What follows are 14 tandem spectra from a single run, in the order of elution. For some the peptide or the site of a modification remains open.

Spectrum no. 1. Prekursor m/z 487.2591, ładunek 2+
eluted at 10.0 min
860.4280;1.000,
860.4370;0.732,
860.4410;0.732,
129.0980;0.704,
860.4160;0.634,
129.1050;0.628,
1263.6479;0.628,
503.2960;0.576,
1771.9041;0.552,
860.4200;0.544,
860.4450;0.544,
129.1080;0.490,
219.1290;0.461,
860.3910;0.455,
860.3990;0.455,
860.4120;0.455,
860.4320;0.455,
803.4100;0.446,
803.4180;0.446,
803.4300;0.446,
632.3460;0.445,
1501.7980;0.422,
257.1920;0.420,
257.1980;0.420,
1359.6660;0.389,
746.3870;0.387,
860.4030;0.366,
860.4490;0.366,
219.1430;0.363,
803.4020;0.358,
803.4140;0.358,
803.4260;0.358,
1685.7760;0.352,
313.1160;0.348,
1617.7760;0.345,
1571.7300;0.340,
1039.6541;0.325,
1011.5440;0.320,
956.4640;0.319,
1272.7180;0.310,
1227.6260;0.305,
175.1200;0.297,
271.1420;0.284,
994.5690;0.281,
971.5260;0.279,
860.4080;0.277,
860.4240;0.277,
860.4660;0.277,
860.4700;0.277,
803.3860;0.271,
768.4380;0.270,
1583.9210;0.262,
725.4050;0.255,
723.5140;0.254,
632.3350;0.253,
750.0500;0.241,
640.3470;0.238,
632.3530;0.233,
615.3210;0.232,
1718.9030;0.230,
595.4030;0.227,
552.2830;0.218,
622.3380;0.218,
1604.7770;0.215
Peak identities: no ion series assigned
Proposed sequence: no reliable match

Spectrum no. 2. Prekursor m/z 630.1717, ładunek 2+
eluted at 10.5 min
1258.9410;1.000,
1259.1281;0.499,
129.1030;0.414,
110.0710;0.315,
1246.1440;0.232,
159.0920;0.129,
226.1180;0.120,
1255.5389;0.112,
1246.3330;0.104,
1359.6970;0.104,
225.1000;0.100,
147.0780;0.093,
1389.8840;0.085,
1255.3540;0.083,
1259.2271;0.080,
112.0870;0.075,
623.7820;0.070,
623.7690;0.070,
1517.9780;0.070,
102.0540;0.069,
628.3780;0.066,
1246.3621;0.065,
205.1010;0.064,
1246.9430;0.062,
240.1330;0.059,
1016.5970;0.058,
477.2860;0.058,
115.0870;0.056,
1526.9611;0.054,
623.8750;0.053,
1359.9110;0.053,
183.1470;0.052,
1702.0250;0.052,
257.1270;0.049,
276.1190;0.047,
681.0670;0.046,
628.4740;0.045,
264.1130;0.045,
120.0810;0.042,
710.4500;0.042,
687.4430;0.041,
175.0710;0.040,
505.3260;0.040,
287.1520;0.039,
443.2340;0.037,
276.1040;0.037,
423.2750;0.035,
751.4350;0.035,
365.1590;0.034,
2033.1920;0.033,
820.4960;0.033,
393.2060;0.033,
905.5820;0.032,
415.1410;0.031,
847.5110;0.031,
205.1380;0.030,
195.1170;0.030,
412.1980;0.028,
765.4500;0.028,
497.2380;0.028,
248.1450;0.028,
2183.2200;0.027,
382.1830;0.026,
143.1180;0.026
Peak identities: no ion series assigned
Proposed sequence: no peptide assigned

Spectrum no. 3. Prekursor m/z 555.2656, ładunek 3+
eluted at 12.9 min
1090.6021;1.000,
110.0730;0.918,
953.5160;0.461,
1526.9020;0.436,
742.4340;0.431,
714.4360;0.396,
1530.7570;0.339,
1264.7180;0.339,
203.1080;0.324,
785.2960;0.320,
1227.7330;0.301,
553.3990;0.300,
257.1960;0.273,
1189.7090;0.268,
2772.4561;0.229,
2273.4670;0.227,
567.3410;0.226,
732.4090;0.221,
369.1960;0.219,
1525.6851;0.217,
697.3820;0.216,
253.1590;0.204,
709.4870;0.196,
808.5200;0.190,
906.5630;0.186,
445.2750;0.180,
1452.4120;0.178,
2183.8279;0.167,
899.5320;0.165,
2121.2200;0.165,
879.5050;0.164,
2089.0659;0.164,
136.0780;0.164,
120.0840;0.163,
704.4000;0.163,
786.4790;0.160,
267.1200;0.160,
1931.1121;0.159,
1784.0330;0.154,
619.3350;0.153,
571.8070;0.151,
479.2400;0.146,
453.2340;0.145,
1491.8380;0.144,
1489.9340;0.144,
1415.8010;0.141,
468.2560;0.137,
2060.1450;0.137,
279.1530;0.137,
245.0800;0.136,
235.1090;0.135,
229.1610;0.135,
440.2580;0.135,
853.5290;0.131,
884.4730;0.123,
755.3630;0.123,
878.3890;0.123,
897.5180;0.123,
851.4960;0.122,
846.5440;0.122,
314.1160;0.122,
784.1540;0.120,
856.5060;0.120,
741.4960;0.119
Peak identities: 110.0730 imm. H, 120.0840 imm. F, 245.0800 y_2-H2O, 369.1960 int(PDR), 440.2580 b_7²⁺, 619.3350 b_5, 714.4360 b_6-H2O, 732.4090 b_6, 742.4340 int(PDRIIF), 755.3630 y_13-NH3²⁺, 785.2960 y_7, 851.4960 a_7, 879.5050 b_7, 1090.6021 b_9, 1530.7570 b_13
Proposed sequence: HPDRIIFPNHACED [leaning, 70%]

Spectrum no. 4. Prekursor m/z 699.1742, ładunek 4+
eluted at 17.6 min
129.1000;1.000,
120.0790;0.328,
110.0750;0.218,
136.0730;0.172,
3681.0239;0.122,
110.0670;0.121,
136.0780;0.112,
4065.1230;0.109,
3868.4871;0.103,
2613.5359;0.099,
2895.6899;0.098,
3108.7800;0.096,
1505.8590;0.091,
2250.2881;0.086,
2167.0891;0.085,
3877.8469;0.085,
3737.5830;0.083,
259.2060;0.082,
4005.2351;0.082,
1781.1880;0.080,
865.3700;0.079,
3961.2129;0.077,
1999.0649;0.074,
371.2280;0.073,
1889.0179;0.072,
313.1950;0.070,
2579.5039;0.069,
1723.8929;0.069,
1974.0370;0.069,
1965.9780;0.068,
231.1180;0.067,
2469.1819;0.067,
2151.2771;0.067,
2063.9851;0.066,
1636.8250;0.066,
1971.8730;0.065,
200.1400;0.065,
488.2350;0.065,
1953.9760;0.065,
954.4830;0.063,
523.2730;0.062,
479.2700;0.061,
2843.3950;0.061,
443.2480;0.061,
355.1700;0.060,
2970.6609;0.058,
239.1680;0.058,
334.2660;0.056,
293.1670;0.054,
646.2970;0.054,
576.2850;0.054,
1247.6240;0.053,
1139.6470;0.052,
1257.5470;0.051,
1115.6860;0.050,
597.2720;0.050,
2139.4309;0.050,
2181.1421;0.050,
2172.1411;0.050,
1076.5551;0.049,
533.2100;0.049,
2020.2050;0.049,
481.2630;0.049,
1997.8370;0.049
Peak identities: no ion series assigned
Proposed sequence: no peptide assigned

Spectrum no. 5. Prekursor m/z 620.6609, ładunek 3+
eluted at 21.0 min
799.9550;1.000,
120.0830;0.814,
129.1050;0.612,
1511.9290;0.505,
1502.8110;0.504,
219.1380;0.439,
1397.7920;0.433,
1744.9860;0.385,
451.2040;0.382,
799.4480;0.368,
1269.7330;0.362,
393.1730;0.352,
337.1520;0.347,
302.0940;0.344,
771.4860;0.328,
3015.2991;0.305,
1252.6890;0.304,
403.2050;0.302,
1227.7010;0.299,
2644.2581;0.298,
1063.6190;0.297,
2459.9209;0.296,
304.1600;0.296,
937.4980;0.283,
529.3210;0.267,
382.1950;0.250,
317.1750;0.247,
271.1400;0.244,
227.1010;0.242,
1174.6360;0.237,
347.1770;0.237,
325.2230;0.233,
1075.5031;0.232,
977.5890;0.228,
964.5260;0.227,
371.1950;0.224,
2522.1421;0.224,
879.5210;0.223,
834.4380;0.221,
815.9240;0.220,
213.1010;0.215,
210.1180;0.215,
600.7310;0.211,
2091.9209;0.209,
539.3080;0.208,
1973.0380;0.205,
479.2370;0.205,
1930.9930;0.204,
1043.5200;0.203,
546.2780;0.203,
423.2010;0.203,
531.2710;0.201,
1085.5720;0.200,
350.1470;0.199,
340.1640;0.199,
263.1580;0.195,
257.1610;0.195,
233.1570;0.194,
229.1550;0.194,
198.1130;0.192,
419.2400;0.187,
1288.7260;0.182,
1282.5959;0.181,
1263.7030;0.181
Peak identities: no ion series assigned
Proposed sequence: unidentified

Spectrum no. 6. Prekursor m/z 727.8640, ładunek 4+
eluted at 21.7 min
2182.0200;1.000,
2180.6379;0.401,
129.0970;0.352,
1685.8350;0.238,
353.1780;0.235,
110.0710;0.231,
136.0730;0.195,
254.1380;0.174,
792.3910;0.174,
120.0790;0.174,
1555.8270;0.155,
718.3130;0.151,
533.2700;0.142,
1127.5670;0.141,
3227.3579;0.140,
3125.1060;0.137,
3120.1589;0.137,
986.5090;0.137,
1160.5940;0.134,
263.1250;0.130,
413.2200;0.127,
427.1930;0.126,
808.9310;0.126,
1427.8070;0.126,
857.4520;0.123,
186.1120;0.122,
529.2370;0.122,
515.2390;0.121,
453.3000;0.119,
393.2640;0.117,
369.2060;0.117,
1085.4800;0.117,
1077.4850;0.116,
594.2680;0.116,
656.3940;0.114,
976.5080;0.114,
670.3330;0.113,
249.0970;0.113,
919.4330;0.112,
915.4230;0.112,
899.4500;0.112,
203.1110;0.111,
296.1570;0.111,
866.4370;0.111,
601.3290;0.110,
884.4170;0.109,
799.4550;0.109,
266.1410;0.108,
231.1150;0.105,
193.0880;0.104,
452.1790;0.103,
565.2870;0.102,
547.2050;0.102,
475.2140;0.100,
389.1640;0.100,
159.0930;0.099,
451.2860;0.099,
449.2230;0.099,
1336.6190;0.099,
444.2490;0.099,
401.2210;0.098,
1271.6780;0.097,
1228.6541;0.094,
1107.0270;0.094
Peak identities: no ion series assigned
Proposed sequence: unidentified

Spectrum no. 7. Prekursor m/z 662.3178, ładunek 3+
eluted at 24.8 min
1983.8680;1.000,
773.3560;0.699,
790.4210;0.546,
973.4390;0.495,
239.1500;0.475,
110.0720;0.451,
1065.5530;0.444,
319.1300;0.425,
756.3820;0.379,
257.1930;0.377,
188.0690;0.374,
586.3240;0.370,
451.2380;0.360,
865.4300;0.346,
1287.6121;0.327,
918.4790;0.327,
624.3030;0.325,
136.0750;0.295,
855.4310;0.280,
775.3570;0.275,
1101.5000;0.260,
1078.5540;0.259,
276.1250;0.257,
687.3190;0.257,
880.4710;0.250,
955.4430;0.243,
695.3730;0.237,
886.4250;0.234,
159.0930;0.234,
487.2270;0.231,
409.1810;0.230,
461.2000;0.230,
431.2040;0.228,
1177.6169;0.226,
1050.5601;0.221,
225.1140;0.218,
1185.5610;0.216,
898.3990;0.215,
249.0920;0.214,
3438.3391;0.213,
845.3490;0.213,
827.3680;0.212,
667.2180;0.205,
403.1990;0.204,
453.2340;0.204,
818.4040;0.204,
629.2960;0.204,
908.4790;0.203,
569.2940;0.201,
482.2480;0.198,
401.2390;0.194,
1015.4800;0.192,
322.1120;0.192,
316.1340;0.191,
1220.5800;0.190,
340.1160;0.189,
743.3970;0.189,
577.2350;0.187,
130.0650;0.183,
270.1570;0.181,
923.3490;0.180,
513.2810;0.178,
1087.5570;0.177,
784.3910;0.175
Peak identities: 276.1250 y_2, 487.2270 b_9²⁺, 569.2940 y_5, 827.3680 b_8-NH3, 855.4310 b_16²⁺, 865.4300 y_15²⁺, 955.4430 b_9-H2O, 973.4390 b_9, 1101.5000 b_10
Proposed sequence: TPGM[Oxidation]KSPEEQLVCVPPQE [leaning, 65%]

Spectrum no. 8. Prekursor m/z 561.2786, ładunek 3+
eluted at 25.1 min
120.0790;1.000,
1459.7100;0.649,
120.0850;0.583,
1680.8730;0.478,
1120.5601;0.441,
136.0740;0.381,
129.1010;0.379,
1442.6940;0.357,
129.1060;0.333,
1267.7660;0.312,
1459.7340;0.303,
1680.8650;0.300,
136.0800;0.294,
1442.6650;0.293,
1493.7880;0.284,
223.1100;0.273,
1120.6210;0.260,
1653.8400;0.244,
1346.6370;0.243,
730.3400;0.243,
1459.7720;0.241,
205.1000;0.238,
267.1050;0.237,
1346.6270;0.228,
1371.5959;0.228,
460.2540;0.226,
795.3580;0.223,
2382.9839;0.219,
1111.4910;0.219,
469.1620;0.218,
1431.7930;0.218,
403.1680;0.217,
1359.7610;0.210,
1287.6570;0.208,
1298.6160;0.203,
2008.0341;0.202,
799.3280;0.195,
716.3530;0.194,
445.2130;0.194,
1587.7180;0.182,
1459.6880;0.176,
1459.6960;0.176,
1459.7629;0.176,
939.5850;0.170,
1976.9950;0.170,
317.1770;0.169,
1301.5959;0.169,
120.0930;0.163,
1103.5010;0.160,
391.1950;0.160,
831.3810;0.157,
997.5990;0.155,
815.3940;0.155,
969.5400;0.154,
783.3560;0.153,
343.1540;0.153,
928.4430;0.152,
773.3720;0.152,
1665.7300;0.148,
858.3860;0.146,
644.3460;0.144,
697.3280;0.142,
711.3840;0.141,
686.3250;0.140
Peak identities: 120.0790 imm. F, 205.1000 y_2-H2O, 223.1100 y_2, 644.3460 b_6, 730.3400 b_13²⁺, 773.3720 b_7, 795.3580 b_14-NH3²⁺, 858.3860 b_8-H2O, 1346.6270 b_12, 1442.6940 b_13-NH3, 1459.7100 b_13
Proposed sequence: SDAKIEECKDLNIFG [leaning, 65%]

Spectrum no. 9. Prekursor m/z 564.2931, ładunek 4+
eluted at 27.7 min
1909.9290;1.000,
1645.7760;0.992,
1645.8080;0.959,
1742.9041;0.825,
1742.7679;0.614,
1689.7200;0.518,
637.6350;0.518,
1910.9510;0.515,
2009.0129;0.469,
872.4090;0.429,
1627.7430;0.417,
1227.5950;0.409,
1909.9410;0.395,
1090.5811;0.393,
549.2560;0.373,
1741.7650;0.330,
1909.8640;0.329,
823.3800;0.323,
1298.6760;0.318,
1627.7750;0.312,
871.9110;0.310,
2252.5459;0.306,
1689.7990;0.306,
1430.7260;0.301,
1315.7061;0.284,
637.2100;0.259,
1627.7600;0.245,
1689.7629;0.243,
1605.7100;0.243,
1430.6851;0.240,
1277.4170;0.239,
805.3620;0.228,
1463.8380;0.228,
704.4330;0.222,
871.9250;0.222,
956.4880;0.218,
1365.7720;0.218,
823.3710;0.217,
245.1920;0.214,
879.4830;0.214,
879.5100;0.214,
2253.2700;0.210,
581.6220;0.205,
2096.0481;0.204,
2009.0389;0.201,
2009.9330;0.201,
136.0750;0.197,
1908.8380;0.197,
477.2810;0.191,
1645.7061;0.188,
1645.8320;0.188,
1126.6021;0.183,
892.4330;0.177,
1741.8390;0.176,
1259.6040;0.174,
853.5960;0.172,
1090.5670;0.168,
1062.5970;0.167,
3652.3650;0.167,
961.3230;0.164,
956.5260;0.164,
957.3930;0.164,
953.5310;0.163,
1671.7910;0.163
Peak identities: 245.1920 y_2, 549.2560 b_14³⁺, 581.6220 b_15³⁺, 637.6350 b_17³⁺, 823.3800 b_14²⁺, 871.9110 b_15²⁺, 872.4090 b_15²⁺+i, 879.4830 b_7, 956.4880 y_9, 1062.5970 a_9, 1090.5811 b_9, 1227.5950 b_10, 1298.6760 b_11, 1627.7430 b_14-H2O, 1645.7760 b_14, 1742.7679 b_15, 1910.9510 b_17, 2009.9330 b_18
Proposed sequence: HPDRIIFPNHACEDPPAVLL [fairly confident, 90%]
Calculated monoisotopic mass: 2253.1365 Da
Organism: Homo sapiens

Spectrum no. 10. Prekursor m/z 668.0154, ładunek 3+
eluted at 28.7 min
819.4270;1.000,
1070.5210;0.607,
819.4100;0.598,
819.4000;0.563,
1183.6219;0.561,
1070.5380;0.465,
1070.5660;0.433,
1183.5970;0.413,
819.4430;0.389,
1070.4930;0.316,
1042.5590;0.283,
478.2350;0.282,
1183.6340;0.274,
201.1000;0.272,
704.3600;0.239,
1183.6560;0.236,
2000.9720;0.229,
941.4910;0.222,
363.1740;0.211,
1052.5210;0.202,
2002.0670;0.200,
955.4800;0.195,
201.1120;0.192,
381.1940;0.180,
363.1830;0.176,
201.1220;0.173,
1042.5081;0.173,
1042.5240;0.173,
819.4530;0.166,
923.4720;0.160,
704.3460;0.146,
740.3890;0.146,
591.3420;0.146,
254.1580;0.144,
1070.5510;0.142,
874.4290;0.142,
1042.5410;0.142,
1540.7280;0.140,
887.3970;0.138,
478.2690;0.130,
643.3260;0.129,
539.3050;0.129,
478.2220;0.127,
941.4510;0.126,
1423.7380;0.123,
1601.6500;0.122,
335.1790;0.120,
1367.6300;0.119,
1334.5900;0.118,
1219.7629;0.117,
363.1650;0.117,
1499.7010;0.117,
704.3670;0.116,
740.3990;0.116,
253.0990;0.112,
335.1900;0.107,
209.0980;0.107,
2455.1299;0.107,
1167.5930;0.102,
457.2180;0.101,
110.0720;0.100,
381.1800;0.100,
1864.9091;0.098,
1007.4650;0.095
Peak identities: 110.0720 imm. H, 201.1220 b_3²⁺, 363.1830 y_4-H2O, 381.1940 y_4, 478.2350 y_5, 591.3420 y_6, 740.3990 b_6, 819.4100 y_8, 923.4720 b_8-H2O, 941.4910 b_8, 1042.5410 a_9, 1052.5210 b_9-H2O, 1070.5210 b_9, 1183.6219 b_10
Proposed sequence: FPRPLENSEIPMIPGAHP [fairly confident, 90%]
Calculated monoisotopic mass: 2001.0142 Da
Organism: Homo sapiens

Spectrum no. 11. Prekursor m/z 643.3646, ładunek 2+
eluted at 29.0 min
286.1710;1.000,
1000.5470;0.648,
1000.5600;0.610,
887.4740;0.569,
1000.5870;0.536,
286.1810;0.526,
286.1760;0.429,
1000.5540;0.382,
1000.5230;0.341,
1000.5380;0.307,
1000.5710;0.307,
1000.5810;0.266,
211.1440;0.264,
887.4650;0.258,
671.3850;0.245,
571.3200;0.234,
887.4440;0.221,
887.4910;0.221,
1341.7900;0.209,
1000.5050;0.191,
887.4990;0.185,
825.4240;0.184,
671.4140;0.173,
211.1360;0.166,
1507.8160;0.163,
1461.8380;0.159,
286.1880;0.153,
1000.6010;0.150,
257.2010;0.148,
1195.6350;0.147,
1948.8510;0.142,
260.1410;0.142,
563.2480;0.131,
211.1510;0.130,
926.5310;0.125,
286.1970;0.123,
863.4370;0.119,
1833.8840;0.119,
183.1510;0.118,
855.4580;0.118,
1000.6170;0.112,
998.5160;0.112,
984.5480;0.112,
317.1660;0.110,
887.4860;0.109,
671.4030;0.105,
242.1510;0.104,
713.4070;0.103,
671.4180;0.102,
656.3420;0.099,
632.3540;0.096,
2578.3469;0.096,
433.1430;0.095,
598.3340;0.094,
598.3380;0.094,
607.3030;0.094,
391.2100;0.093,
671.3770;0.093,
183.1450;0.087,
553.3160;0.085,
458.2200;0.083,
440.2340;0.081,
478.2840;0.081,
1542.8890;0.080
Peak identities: 260.1410 b_2, 286.1760 y_3, 317.1660 b_3, 671.3850 b_7, 887.4650 b_9, 1000.5470 b_10
Proposed sequence: MKGIAAVTDIPLG [fairly confident, 85%]
Calculated monoisotopic mass: 1284.7112 Da
Organism: Homo sapiens

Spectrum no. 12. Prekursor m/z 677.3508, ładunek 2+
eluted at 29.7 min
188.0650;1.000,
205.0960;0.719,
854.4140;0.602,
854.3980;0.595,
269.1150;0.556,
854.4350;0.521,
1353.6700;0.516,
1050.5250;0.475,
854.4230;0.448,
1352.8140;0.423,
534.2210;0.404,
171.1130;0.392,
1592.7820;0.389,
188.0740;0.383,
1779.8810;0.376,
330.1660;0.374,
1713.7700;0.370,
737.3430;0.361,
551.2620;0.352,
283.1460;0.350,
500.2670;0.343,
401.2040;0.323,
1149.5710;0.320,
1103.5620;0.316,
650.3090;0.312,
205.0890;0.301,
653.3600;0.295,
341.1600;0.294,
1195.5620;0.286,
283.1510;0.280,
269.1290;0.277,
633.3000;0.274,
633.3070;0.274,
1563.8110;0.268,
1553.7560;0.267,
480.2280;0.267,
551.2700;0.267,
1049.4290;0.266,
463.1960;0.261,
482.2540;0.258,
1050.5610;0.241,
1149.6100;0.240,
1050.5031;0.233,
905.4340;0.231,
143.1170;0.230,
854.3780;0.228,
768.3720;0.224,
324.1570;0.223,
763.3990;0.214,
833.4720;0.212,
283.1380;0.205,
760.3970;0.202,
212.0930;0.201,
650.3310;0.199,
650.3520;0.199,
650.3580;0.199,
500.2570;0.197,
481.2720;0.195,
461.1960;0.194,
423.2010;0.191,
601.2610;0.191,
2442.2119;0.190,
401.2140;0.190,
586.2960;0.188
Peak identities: 143.1170 a_2, 171.1130 b_2, 205.0960 y_1, 482.2540 b_5-H2O, 500.2670 b_5, 586.2960 y_5, 768.3720 b_8, 854.4140 y_8, 1050.5250 b_11, 1149.5710 b_12, 1353.6700 prec
Proposed sequence: AVSELPGNPNAVW [fairly confident, 90%]
Calculated monoisotopic mass: 1352.6725 Da
Organism: Homo sapiens

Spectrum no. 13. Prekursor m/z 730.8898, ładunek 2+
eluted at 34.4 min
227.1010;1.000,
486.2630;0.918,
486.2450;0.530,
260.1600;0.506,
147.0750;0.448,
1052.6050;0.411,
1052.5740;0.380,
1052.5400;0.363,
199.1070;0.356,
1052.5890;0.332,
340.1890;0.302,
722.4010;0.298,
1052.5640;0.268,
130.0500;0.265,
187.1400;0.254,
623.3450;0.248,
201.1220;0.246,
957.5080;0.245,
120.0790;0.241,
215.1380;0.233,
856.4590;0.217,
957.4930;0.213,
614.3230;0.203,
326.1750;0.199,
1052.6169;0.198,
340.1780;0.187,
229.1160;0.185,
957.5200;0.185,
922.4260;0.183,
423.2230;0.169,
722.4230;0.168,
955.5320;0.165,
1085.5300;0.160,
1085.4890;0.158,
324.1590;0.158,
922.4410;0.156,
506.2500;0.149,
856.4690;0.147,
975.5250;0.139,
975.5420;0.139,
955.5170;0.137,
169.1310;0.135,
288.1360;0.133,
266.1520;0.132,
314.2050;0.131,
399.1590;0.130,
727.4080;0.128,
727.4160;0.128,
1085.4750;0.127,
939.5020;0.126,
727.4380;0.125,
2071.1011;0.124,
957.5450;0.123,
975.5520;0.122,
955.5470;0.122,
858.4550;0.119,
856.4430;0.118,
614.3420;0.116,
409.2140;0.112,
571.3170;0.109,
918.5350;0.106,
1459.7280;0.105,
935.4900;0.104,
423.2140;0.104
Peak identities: no ion series assigned
Proposed sequence: not identified

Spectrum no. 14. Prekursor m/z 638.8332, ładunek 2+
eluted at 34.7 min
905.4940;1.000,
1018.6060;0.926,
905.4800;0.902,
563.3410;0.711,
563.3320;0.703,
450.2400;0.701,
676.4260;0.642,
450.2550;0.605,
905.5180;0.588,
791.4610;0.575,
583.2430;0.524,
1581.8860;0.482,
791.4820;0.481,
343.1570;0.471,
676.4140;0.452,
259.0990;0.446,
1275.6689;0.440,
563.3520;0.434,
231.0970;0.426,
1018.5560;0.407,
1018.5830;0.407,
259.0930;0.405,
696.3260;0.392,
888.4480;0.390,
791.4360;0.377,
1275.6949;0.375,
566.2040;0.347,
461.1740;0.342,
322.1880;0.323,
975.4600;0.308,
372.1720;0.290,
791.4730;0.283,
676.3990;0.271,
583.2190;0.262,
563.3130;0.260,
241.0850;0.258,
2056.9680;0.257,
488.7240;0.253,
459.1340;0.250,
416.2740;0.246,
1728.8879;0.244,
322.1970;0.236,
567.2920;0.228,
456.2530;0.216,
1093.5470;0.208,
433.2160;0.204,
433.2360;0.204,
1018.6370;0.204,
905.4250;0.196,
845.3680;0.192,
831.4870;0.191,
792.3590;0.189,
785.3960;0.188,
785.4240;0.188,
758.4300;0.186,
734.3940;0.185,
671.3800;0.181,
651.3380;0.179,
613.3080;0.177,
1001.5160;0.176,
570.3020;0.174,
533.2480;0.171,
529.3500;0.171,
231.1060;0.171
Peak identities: no ion series assigned
Proposed sequence: unassigned

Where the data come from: The sample was obtained from Homo sapiens. The sample: run type: fraction series; strain: IHW09063; material: HLA-homozygous B lymphoblastoid cells; medium: RPMI with 15% fetal bovine serum and sodium pyruvate; extract: HLA-DQ-bound peptides (SPVL3 antibody affinity eluate); fraction: RP-HPLC fraction 23. Which protease was used? None; the peptides were measured undigested. Instrument for these spectra: TripleTOF 5600.